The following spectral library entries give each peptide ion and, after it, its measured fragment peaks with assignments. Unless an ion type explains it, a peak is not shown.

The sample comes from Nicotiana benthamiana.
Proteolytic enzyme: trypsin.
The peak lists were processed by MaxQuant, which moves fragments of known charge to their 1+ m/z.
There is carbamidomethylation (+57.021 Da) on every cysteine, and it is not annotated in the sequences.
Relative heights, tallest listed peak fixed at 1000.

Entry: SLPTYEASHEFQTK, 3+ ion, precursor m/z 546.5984
120.081 / 327 = imm. F
129.102 / 83 = y1-H2O
136.076 / 97 = imm. Y
147.113 / 65 = y1
171.113 / 69 = internal PT-CO
173.128 / 391 = a2
199.108 / 57 = internal PT
201.123 / 112 = b2
248.160 / 37 = y2
652.330 / 38 = y5
789.385 / 54 = y6
876.419 / 60 = y7
1076.504 / 98 = y9
1239.566 / 48 = y10
1340.610 / 228 = y11
1437.660 / 1000 = y12
Probability correct: 99%

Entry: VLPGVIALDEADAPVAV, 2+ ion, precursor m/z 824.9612
118.086 / 99 = y1
169.133 / 491 = internal PV-CO
185.165 / 153 = a2
189.123 / 372 = y2
197.128 / 480 = internal PV
213.160 / 121 = b2
254.150 / 219 = internal PGV
268.166 / 426 = internal LPG
339.240 / 76 = a4
367.234 / 277 = b4
385.244 / 703 = y4
431.140 / 92 = internal DEAD
438.271 / 156 = internal PGVIA
456.283 / 60 = y5
466.302 / 222 = b5
551.353 / 285 = internal PGVIAL
579.386 / 165 = b6
650.423 / 227 = b7
763.507 / 188 = b8
981.488 / 472 = y10-H2O
1052.525 / 1000 = y11-H2O
1078.611 / 64 = b11
1193.640 / 200 = b12
1246.660 / 116 = b13-H2O
1264.679 / 491 = b13
Probability correct: 99%